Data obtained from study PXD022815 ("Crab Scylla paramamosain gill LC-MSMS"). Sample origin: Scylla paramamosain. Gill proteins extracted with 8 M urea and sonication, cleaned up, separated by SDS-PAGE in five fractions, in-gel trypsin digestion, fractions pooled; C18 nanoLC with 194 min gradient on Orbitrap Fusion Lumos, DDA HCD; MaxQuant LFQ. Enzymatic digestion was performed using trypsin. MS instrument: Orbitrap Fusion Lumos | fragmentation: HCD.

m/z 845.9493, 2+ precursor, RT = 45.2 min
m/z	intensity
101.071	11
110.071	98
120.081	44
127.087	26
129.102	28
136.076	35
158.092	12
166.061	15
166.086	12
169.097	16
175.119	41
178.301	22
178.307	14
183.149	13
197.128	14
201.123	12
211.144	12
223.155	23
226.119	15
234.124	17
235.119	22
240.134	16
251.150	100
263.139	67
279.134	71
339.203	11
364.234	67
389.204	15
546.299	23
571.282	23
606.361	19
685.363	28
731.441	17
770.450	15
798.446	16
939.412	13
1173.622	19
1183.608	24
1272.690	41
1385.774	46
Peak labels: 166.086 (y1), 263.139 (y2), 251.150 (b2), 364.234 (b3), 606.361 (b5), 223.155 (a2), 240.134 (internal PAA), 101.071 (imm Q), 110.071 (imm H), 120.081 (imm F)
Assignment: LHIIEVGQPAAGNQPF (75%)
Measured neutral mass: 1689.884 Da